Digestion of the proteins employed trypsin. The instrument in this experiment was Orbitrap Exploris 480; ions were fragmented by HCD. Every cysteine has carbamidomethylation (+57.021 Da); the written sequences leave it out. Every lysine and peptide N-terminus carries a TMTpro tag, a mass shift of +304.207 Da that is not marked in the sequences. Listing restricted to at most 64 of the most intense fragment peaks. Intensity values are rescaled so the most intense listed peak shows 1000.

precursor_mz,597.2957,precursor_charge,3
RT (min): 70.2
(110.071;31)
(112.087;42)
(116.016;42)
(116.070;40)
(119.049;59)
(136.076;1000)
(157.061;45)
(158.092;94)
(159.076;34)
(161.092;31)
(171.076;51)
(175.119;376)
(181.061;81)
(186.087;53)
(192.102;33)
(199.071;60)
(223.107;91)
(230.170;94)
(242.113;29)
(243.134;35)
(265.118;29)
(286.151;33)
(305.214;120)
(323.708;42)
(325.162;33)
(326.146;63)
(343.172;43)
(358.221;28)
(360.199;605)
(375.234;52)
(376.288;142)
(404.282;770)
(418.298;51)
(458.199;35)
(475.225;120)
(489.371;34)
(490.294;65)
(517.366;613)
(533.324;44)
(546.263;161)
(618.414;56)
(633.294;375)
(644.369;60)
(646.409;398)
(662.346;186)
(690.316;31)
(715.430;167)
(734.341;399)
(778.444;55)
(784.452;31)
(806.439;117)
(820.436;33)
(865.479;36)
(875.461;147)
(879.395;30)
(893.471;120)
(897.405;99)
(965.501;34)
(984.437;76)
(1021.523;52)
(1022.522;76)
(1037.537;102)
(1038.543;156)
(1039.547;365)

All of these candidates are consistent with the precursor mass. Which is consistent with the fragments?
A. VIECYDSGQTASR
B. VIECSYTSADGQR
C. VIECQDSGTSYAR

B, i.e. VIECSYTSADGQR.

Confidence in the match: near certain, 99%
Explained peaks: 175.119 [y1], 360.199 [y3], 475.225 [y4], 546.263 [y5], 633.294 [y6], 734.341 [y7], 897.405 [y8], 984.437 [y9], 404.282 [b1], 517.366 [b2], 646.409 [b3], 806.439 [b4], 893.471 [b5], 158.092 [y1-NH3], 286.151 [y2-NH3], 343.172 [y3-NH3], 458.199 [y4-NH3], 265.118 [y5-NH3++], 879.395 [y8-H2O], 875.461 [b5-H2O], 376.288 [a1], 489.371 [a2], 618.414 [a3], 778.444 [a4], 865.479 [a5], 159.076 [internal SA], 186.087 [internal GQ], 243.134 [internal IE], 112.087 [imm R-NH3], 136.076 [imm Y], 305.214 [cleaved tag]